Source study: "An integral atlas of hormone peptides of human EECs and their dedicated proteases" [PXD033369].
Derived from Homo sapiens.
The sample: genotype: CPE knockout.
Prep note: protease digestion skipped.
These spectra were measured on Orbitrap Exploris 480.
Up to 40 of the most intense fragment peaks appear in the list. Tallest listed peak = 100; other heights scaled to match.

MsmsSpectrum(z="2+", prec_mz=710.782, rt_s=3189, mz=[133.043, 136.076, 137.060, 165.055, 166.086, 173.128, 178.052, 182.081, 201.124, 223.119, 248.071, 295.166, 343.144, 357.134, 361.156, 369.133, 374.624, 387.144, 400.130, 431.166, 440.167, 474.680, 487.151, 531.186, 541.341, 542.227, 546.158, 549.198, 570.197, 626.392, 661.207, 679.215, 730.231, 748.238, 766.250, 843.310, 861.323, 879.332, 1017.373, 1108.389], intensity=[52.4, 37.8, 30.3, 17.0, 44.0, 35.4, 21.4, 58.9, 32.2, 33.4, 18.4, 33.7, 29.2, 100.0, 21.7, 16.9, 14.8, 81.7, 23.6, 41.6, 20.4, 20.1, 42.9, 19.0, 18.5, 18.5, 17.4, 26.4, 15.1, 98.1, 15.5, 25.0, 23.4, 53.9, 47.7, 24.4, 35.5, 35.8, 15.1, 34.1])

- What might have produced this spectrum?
  EQC[Carbamidomethyl]C[Carbamidomethyl]TSIC[Carbamidomethyl]SLY, 0.99

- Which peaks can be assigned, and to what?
  133.04 is imm. C(cam), 136.08 is imm. Y, 182.08 is y1, 295.17 is y2, 343.14 is internal SIC[Carbamidomethyl]-H2O, 361.16 is internal SIC[Carbamidomethyl], 400.13 is b3-H2O, 542.23 is y4, 661.21 is b5-H2O, 679.22 is b5, 748.24 is b6-H2O, 766.25 is b6, 861.32 is b7-H2O, 879.33 is b7, 1108.39 is b9-H2O

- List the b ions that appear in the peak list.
  b5, b6 and b7.

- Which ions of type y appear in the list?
  y1, y2 and y4.

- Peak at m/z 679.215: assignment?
  That peak, m/z 679.215, is b5: the first 5 residues (EQCCT), charge 1+.